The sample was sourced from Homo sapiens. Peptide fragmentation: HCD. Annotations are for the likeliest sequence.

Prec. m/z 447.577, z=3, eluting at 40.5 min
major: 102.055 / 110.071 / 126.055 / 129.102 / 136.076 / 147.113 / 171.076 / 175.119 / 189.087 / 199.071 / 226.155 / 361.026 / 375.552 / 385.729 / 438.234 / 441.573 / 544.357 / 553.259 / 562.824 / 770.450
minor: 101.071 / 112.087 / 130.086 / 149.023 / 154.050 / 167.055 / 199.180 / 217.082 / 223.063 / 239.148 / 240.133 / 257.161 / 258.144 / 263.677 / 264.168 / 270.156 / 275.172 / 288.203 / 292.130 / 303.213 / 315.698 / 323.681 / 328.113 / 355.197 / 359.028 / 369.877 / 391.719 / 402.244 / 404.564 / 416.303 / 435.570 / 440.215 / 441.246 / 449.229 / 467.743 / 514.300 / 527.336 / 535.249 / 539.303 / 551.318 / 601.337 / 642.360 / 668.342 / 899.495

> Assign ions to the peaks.
147.11: y1 +K; 303.21: y2 +R; 416.30: y3 +L; 544.36: y4 +Q; 770.45: y6 +PE; 385.73: y6++; 899.50: y7 +E; 514.30: y8++ +K; 562.82: y9++ +P; 375.55: y9+++; 404.56: y10+++ +S; 217.08: b2 +ES; 129.10: y1-H2O; 130.09: y1-NH3; 264.17: y4-NH3++; 441.25: y7-H2O++; 199.07: b2-H2O; 553.26: b5-H2O; 102.06: a1; 189.09: a2; 441.57: precursor-H2O+++; 355.20: internal-PKE; 101.07: imm. Q; 112.09: imm. R-NH3

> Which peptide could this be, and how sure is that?
- ESPKEPEQLRK	99%